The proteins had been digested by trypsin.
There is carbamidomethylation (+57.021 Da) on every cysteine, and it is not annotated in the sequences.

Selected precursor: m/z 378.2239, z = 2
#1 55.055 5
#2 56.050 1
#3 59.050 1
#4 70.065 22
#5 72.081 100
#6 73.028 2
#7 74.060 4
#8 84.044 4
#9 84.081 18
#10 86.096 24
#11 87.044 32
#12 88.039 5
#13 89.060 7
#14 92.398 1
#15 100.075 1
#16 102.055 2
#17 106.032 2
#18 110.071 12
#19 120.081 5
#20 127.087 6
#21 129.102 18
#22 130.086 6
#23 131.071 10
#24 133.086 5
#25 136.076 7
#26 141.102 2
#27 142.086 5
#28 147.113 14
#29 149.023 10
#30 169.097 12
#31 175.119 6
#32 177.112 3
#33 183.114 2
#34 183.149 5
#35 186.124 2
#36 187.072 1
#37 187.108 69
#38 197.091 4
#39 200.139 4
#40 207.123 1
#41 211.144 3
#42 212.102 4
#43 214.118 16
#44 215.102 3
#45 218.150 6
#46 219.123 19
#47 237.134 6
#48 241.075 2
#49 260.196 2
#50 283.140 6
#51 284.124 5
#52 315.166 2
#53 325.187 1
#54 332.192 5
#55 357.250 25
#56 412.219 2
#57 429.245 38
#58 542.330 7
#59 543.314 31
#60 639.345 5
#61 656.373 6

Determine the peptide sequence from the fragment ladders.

The precursor sits at m/z 378.2239 with charge 2+, so the neutral mass is 754.433 Da.

From a start of water plus a proton (19.018), the y ions read from the C-terminal end:
y1 147.113: +128.095 = K
y2 218.150: +71.037 = A
y3 332.192: +114.042 = N
y4 429.245: +97.053 = P
y5 542.330: +113.085 = L/I
y6 656.373: +114.043 = N
How far from the last y ion to MH+? 99.07 = V

Peptide match VNLPNAK; calc. mass 754.434 Da. The steps do not tell L from I, so the letters chosen there are not shown by the ladders.

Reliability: almost certain, 99%
Interpreted peaks:
70.065: P immonium
72.081: V immonium
84.081: K-NH3 immonium
86.096: L/I immonium
129.102: y1-H2O
130.086: y1-NH3
147.113: y1
183.149: internal-LP-CO
186.124: a2
197.091: b2-NH3
200.139: y2-H2O
211.144: internal-LP
212.102: internal-PN
214.118: b2
218.150: y2
283.140: internal-PNA
315.166: y3-NH3
325.187: internal-NLP
332.192: y3
412.219: y4-NH3
429.245: y4
542.330: y5
639.345: y6-NH3
656.373: y6